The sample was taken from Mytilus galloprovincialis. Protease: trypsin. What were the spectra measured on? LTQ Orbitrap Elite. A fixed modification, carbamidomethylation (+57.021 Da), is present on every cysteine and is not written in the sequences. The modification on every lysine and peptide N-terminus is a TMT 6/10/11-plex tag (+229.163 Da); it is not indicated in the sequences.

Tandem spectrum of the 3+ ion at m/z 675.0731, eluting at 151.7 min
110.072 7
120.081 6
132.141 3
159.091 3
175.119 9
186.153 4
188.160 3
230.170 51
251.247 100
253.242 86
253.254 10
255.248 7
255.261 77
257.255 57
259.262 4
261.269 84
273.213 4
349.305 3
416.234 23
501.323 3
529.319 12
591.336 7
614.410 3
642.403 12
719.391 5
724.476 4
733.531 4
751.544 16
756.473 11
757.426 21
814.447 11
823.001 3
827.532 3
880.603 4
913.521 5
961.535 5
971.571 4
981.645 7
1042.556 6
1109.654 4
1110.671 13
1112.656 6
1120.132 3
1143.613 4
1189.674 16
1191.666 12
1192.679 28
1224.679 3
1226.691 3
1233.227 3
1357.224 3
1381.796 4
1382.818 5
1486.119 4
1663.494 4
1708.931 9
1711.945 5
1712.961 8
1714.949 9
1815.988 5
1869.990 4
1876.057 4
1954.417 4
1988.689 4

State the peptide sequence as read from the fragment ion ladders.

Precursor m/z = 675.0731, charge = 3+, neutral mass = 2022.197 Da.

y series | from C-terminus | start H2O + H+ (19.018):
y2 733.531: +714.513 = tentatively K(+229.16) + K(+229.16)
y3 880.603: +147.072 = F
y4 981.645: +101.042 = T
y5 1110.671: +129.026 = E
y? 1381.796: +271.125 = a gap that could be D + R
Last y -> MH+ (whole peptide): 641.41 = a stretch that the mass alone does not identify

b ions, from the N-terminus, starting at a proton (1.007):
b? 416.234: +415.227 = a gap that could be W, or A + D, or E + G, after taking off the terminal +229.16
b? 529.319: +113.085 = L/I
b? 642.403: +113.084 = L/I
b? 757.426: +115.023 = D
b? 814.447: +57.021 = G
b? 913.521: +99.074 = V
b? 1042.556: +129.035 = E
b? 1143.613: +101.057 = T
Spacing between the final b ion and MH+ minus water: 861.58 = a stretch that the mass alone does not identify

The steps fix (415.227 Da)LLDGVETF(714.513 Da), where a mass stands for residues that they leave open. L is written for L/I.

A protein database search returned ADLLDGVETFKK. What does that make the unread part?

- [+229.1629]-AD: calculated 415.227, observed 415.227
- K[+229.1629]K[+229.1629]: calculated 714.516, observed 714.513
Whole peptide: calculated 2022.197 Da, measured 2022.197.

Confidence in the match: 0.99
Interpreted peaks: 120.081 imm F, 230.170 intact tag, 273.213 a1+, 416.234 b2+, 501.323 a3+, 529.319 b3+, 614.410 a4+, 642.403 b4+, 733.531 y2+, 757.426 b5+, 814.447 b6+, 880.603 y3+, 913.521 b7+, 981.645 y4+, 1042.556 b8+, 1110.671 y5+, 1143.613 b9+, 1381.796 y8+